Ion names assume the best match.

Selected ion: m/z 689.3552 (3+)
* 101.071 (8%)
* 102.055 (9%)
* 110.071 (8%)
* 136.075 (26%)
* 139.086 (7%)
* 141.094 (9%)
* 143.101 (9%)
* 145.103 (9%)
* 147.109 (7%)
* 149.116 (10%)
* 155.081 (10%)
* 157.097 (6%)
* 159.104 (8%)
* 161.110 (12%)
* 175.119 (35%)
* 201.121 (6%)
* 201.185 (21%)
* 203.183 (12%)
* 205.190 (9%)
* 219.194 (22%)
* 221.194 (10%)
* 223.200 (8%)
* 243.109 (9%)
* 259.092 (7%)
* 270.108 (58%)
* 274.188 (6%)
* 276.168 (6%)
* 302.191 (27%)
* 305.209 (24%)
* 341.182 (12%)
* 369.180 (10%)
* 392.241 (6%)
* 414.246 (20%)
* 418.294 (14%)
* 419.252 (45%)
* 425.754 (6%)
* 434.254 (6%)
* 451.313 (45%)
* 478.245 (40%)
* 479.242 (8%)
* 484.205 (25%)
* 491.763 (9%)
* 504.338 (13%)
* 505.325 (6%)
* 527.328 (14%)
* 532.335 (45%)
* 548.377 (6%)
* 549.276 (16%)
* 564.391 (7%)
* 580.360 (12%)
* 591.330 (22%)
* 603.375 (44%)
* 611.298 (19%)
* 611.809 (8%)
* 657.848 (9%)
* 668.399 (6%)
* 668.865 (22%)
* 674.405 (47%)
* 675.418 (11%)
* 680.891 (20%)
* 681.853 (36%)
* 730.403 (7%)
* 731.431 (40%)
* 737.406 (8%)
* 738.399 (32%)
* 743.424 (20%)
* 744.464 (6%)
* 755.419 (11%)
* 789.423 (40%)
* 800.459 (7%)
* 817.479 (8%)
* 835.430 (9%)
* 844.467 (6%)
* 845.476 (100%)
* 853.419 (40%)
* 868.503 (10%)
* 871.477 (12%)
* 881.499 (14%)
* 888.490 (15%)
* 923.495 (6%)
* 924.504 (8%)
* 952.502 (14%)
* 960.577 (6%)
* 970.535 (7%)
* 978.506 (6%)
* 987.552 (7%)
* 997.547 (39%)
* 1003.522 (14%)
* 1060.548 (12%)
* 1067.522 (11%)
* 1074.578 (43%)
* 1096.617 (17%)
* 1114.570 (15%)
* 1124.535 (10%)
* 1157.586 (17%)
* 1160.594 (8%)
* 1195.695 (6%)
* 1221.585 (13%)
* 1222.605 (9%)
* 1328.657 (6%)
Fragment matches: 175.119 (y1 +R), 274.188 (y2 +V), 478.245 (y4 +GM(ox)), 591.330 (y5 +I), 738.399 (y6 +F), 853.419 (y7 +D), 952.502 (y8 +V), 1067.522 (y9 +D), 1124.535 (y10 +G), 1221.585 (y11 +P), 611.298 (y11²⁺), 419.252 (b1 +(itraq8)-N), 532.335 (b2 +I), 603.375 (b3 +A), 674.405 (b4 +A), 731.431 (b5 +G), 845.476 (b6 +N), 1114.570 (b9 +PGD), 1328.657 (b11 +VD), 414.246 (y4-CH4SO), 527.328 (y5-CH4SO), 789.423 (y7-CH4SO), 888.490 (y8-CH4SO), 1003.522 (y9-CH4SO), 1157.586 (y11-CH4SO), 924.504 (b7-H2O), 504.338 (a2), 817.479 (a6), 243.109 (AGN internal), 270.108 (PGD internal), 484.205 (PGDVD internal), 305.209 (whole tag)
Call: (itraq8)-NIAAGNPGDVDFIGM(ox)VR (confidence 99%)
Mods: an iTRAQ 8-plex tag on the N-terminus and oxidation on M15
Chemical formula: C82[13C]7H144N25[15N]O28S
Theoretical neutral mass: 2065.0569 Da
Precursor error: -6.4 ppm
Bond coverage: 15 of 16
Source protein: Kinesin-like protein (PTTT1_LOCUS35317, A0A8J9X4J3)
Protein's organism: Phaeodactylum tricornutum
Precursor neutral mass: 2065.044 Da
Residues whose order the peaks leave open: G14-M15

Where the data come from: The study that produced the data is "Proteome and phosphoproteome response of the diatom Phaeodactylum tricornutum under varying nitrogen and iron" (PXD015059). Sample origin: Phaeodactylum tricornutum. Conditions of this sample: material: cells. Cleavage enzyme: trypsin. Instrument used: LTQ Orbitrap Velos.